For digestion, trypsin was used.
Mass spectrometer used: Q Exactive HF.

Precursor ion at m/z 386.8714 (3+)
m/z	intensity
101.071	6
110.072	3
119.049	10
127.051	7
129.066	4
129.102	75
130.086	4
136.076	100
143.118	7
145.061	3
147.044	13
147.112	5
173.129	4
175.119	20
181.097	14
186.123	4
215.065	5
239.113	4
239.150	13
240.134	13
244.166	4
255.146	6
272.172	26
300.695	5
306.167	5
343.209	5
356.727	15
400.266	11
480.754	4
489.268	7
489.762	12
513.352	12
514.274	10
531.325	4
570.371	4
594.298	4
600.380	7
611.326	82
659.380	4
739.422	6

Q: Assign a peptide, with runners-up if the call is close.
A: YQQKPGNAPR
Estimated confidence: near certain

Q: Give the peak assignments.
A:
ion	m/z
imm. Y	136.076
y6	611.326
y2	272.172
y1	175.119
y9-NH3^2	489.762
y5	514.274
y2-NH3	255.146
imm. Q	101.071
y7	739.422
y6^2	306.167
y3	343.209
y6-NH3	594.298

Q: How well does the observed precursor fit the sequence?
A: Expected m/z 386.8720; deviation -1.5 ppm.

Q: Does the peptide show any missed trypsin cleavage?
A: None present.